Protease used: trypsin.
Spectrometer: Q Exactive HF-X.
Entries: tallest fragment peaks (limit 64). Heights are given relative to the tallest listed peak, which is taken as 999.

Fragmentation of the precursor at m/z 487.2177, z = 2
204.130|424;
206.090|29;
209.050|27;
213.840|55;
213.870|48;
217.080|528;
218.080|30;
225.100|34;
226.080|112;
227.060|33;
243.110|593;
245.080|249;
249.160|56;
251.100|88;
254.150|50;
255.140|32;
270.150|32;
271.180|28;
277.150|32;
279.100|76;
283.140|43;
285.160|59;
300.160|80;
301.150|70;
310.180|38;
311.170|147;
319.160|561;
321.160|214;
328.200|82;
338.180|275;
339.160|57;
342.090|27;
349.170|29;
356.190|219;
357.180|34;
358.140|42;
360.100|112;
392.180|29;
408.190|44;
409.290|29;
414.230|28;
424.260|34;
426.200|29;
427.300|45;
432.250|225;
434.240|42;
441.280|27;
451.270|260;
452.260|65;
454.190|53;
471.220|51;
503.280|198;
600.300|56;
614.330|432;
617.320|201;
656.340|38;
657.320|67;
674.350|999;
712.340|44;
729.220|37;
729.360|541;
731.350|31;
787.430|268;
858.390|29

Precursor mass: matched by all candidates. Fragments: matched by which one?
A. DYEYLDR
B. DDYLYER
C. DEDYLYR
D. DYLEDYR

DEDYLYR, labeled C.

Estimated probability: 98%
Explained peaks: 217.080 is a2, 245.080 is b2, 321.160 is y2-NH3, 338.180 is y2, 342.090 is b3-H2O, 360.100 is b3, 392.180 is internal-DYL, 434.240 is y3-NH3, 451.270 is y3, 614.330 is y4, 712.340 is y5-NH3, 729.360 is y5, 858.390 is y6